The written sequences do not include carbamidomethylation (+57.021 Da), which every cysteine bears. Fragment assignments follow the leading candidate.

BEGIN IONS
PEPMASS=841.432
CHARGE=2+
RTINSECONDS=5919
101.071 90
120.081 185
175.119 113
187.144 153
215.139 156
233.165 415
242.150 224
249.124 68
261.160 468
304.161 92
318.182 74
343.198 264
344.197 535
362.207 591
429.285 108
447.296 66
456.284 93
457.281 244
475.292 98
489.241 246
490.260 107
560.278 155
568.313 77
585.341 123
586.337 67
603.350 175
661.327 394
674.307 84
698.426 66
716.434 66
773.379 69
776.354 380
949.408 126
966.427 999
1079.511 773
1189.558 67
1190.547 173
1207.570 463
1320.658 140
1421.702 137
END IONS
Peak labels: y1 175.119, y2 304.161, y4 489.241, y5 560.278, y6 661.327, y7 776.354, y8 966.427, y9 1079.511, y10 1207.570, y11 1320.658, y12 1421.702, b2 261.160, b3 362.207, b4 475.292, b5 603.350, b6 716.434, y8-NH3 949.408, y10-H2O 1189.558, y10-NH3 1190.547, b3-H2O 344.197, b4-H2O 457.281, b5-H2O 585.341, b6-H2O 698.426, a2 233.165, a4 447.296, internal-TL-CO 187.144, internal-TL 215.139, internal-LQ 242.150, internal-FT 249.124, internal-TLQ 343.198, internal-TLQI 456.284, imm(Q) 101.071, imm(F) 120.081
Candidates:
  IFTLQIW[+3.9949]DTAGQER (55%)
  LFTLQIW[+3.9949]DTAGQER (35%)
Mass alone cannot separate the I and L versions.

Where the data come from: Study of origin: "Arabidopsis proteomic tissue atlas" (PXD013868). The specimen is from Arabidopsis thaliana. Experimental condition: strain: Columbia-0; genotype: wild type. Digestion protease: trypsin. The measurements used Q Exactive HF as the mass spectrometer and HCD for fragmentation.